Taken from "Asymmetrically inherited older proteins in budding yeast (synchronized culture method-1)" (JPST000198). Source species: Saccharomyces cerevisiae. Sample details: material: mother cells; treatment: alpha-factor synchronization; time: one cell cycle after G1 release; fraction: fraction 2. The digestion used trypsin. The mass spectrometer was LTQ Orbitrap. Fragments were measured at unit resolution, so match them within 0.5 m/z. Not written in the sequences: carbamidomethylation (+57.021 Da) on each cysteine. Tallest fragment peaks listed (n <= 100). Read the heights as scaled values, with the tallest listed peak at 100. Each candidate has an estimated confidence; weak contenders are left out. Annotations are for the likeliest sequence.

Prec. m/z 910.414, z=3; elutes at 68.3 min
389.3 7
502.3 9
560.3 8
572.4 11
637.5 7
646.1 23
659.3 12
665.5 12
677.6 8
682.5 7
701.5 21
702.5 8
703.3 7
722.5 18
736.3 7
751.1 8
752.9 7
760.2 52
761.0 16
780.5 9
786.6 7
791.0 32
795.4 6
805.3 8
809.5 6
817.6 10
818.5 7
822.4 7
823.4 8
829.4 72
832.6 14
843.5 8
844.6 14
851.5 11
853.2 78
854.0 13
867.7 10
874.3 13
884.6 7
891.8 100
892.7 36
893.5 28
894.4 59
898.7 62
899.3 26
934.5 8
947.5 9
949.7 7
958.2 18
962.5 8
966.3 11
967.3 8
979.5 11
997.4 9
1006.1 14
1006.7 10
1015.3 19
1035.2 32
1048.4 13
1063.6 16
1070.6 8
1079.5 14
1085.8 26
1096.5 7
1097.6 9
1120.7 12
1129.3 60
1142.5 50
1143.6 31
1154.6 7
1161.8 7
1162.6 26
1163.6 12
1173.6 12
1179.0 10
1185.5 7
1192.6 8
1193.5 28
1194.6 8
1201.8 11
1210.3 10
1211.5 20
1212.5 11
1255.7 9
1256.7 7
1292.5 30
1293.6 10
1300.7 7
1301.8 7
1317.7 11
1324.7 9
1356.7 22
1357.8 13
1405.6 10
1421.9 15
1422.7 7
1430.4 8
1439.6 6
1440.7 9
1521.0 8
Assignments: 560.3 [b5], 572.4 [y4], 646.1 [y10(2+)], 701.5 [y5], 702.5 [y5 13C], 760.2 [y12(2+)], 791.0 [y20(3+)], 817.6 [y13(2+)], 829.4 [y21(3+)], 832.6 [b15-H2O(2+)], 867.7 [y22(3+)], 874.3 [y14(2+)], 891.8 [b16(2+)], 947.5 [y7], 966.3 [b9-NH3 or y16(2+)], 1006.1 [b18-H2O(2+)], 1015.3 [b18(2+)], 1035.2 [y17(2+)], 1048.4 [y8], 1070.6 [b19-H2O(2+)], 1079.5 [b19(2+) or b10-NH3], 1085.8 [y18(2+)], 1096.5 [b10], 1129.3 [y19(2+) or b20(2+)], 1162.6 [y9], 1163.6 [y9 13C], 1185.5 [y20(2+)], 1193.5 [b11-H2O], 1194.6 [b11-H2O 13C], 1201.8 [b21-H2O(2+)], 1211.5 [b11], 1212.5 [b11 13C], 1300.7 [y22(2+)], 1324.7 [b12], 1405.6 [y11], 1439.6 [b13]
Best hit: EDDLSTHQGLDLDKNTMDEVYYK
Match probability: 99%
Calculated mass: 2728.2174 Da | Explained intensity: 44% | Backbone bonds with an ion: 15 of 22 | Protein's organism: Saccharomyces cerevisiae | Order not shown by the fragments: L4-S5, H7-G9, M17-D18, V20-K23